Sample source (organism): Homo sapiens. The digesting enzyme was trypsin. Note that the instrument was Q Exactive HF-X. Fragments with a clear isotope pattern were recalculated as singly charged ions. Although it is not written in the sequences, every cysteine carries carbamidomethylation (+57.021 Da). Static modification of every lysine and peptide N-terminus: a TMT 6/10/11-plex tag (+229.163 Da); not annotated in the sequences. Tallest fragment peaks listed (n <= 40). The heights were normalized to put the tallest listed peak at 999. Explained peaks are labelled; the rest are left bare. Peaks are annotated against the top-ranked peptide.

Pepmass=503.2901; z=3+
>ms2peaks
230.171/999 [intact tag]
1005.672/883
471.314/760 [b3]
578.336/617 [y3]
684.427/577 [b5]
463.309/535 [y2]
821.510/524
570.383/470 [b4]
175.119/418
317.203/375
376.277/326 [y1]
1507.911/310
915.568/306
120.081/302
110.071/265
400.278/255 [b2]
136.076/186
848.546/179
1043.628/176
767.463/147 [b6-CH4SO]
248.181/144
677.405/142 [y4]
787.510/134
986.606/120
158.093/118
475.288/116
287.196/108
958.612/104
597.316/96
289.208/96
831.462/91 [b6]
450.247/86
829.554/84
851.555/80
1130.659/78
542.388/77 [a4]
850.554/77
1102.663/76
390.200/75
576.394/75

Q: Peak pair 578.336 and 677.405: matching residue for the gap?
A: The observed gap, 99.069, agrees with the residue mass of valine (V), 99.068.

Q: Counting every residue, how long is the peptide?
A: Length: 10 residues.

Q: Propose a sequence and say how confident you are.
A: GLAVNM[+15.9949]VDSK (secure)